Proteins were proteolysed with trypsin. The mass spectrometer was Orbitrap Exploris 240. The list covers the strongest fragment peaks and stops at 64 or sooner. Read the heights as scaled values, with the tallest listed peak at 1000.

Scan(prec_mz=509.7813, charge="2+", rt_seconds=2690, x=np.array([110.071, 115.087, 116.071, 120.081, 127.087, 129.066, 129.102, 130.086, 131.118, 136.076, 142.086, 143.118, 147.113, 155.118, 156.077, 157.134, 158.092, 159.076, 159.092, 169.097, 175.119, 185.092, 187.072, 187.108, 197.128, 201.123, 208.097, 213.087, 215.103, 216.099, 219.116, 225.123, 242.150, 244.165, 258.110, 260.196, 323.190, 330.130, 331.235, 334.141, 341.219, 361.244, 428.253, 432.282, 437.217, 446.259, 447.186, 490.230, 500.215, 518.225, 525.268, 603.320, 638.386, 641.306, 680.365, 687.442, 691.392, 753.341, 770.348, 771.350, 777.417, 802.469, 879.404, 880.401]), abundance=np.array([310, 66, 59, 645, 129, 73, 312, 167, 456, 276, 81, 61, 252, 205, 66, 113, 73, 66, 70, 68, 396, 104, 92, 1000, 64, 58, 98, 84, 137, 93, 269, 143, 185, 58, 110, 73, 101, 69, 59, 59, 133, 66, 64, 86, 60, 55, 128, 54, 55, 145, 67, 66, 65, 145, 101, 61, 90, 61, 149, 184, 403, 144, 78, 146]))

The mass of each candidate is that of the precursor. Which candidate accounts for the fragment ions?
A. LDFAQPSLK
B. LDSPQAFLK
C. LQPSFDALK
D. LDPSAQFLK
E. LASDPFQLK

Answer: C (LQPSFDALK). The counts of b and y ions that match are 2 for A, 2 for B, 7 for C, 2 for D and 2 for E.

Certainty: very high, 99%
Matched peaks:
y1 147.113
y2 260.196
y3 331.235
y4 446.259
y6 680.365
y7 777.417
b2 242.150
y1-H2O 129.102
y1-NH3 130.086
y4-H2O 428.253
b2-NH3 225.123
internal-FDA 334.141
internal-PSFD 447.186
internal-PSFDA 518.225
immonium F 120.081